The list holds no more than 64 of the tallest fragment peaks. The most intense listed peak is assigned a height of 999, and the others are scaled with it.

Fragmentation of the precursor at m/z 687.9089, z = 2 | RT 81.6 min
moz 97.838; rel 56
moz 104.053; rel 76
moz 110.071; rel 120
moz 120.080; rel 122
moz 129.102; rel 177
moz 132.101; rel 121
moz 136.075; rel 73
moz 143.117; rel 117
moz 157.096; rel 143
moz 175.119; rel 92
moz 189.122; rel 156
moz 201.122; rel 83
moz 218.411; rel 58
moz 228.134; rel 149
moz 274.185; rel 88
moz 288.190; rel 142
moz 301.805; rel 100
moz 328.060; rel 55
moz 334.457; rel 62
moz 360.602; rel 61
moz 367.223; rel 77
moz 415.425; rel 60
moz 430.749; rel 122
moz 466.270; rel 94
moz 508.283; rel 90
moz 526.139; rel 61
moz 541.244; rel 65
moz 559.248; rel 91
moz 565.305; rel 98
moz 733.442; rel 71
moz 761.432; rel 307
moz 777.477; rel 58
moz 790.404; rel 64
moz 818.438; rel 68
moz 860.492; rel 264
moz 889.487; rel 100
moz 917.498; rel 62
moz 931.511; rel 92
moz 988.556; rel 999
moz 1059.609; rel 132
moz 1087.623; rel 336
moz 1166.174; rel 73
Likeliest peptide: IGLHSGPVVAGVVGL 99%
Modifications: none; Mass error: +0.1 ppm; Cleavages seen: 9 of 14; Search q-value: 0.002; Observed mass: 1373.803 Da; Peptide ends: one end was not made by the enzyme; Order taken from the database: I1-S5, P7-V8
Peaks accounted for: {"132.101": "y1 +L", "189.122": "y2 +G", "288.190": "y3 +V", "508.283": "b5", "565.305": "b6 +G", "761.432": "b8 +PV", "860.492": "b9 +V", "430.749": "b9²⁺", "466.270": "b10²⁺ +A", "988.556": "b11 +G", "1087.623": "b12 +V", "143.117": "a2", "129.102": "int GV-CO", "157.096": "int GV", "228.134": "int VAG", "110.071": "imm(H)"}

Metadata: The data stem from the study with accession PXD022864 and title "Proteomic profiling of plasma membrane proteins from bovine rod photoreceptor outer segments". Species listed for the study: Bos taurus and Mus musculus. Sample conditions: material: retina serial section; section number: 2. Digest: trypsin. Instrument used: Q Exactive HF. Fragmentation used: HCD.